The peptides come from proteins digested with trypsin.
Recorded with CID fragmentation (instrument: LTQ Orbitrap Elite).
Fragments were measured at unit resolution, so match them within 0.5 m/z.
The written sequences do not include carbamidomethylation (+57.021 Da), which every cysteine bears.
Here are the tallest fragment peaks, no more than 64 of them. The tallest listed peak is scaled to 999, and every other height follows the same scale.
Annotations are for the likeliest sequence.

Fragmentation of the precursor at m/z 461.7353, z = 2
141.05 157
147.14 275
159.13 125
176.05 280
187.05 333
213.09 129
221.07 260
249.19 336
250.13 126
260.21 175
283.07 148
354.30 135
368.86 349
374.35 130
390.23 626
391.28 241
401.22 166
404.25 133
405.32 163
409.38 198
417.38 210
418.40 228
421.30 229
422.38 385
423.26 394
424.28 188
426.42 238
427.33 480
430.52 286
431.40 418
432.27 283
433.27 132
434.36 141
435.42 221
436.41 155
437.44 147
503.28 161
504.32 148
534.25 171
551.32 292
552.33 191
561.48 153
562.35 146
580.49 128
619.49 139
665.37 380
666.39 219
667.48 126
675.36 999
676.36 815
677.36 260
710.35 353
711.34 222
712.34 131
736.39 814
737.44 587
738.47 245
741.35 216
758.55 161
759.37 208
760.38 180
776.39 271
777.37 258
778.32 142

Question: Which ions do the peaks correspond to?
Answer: 147.14 (y1 +K) | 260.21 (y2 +L) | 423.26 (y3 +Y) | 551.32 (y4 +Q) | 665.37 (y5 +N) | 736.39 (y6 +A) | 368.86 (y6++) | 426.42 (y7++ +D) | 187.05 (b2 +AD) | 776.39 (b7) | 534.25 (y4-NH3) | 759.37 (b7-NH3) | 159.13 (a2) | 666.39 (y5 isotope)

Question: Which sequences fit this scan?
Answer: ADANQYLK - 0.99

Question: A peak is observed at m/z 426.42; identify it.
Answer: The signal at m/z 426.42 corresponds to y7++, namely the last 7 residues (DANQYLK), charge 2+.